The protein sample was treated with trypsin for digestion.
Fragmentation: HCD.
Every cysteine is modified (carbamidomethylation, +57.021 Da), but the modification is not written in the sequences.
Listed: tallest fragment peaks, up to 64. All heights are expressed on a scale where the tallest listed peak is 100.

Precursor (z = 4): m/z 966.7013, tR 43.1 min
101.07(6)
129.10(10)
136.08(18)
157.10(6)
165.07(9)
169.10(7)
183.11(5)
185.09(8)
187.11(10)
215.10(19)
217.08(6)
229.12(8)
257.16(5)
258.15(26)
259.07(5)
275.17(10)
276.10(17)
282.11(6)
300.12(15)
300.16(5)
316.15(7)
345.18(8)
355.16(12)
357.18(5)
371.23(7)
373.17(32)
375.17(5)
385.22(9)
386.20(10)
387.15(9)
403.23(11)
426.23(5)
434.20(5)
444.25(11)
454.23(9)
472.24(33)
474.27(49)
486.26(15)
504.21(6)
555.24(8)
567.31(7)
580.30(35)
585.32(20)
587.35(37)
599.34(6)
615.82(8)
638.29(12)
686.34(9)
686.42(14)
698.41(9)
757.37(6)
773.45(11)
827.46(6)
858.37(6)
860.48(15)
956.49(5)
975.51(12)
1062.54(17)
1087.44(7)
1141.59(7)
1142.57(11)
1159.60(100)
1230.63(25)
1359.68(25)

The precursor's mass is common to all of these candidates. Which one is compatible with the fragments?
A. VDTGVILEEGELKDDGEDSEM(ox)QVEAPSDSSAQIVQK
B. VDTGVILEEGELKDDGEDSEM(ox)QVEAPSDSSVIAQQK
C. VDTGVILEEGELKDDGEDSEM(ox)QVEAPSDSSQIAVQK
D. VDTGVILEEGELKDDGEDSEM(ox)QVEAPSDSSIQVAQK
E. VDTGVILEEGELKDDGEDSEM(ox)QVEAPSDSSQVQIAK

B

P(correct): 99%
Matched peaks: immonium Q at 101.07; y1-H2O at 129.10; internal GV at 157.10; internal AP at 169.10; internal PS at 185.09; a2 at 187.11; b2 at 215.10; internal DT at 217.08; internal VE at 229.12; y2-H2O at 257.16; y2-NH3 at 258.15; y2 at 275.17; internal M(ox)Q at 276.10; internal PSD-H2O at 282.11; internal PSD at 300.12; internal GEL at 300.16; b3 at 316.15; a4 at 345.18; b4-H2O at 355.16; internal QVE at 357.18; internal ELK at 371.23; b4 at 373.17; internal M(ox)QV at 375.17; y3-H2O at 385.22; y3-NH3 at 386.20; internal PSDS at 387.15; y3 at 403.23; a5 at 444.25; b5-H2O at 454.23; b5 at 472.24; y4 at 474.27; internal ELKD at 486.26; internal EM(ox)QV at 504.21; b6-H2O at 567.31; y11++ at 580.30; b6 at 585.32; y5 at 587.35; y12++ at 615.82; y6 at 686.42; b7 at 698.41; y7 at 773.45; b8 at 827.46; y8 at 860.48; b9 at 956.49; y9 at 975.51; y10 at 1062.54; y11-H2O at 1141.59; y11 at 1159.60; y12 at 1230.63; y13 at 1359.68